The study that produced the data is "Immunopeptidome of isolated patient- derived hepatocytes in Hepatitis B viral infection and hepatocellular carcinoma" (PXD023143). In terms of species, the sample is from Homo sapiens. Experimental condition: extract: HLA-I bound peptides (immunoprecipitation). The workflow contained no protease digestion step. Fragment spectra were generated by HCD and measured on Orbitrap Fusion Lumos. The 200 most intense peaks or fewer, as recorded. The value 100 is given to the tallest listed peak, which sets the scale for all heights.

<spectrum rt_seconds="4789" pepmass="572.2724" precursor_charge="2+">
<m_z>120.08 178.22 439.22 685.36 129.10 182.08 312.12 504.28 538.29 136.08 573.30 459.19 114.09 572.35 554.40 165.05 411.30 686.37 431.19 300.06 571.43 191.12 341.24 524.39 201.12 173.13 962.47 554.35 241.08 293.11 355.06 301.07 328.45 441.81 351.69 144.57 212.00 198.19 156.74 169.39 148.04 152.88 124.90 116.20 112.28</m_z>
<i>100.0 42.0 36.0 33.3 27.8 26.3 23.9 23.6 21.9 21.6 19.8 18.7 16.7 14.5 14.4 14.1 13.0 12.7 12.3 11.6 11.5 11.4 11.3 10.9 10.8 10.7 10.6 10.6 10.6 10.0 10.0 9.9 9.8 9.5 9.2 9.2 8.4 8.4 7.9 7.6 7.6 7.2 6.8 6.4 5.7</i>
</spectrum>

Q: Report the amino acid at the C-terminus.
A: Residue: tyrosine (Y).

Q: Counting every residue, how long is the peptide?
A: Peptide length = 9 residues.

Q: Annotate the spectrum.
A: imm F at 120.08, imm Y at 136.08, y1 at 182.08, b2 at 241.08, y2-H2O at 293.11, b3 at 312.12, a4 at 431.19, y3 at 439.22, b4 at 459.19, internal-FVKE at 504.28, y4 at 538.29, y5 at 685.36, b8 at 962.47

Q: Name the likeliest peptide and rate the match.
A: (-17.03)-QEAFFVKEY [99%]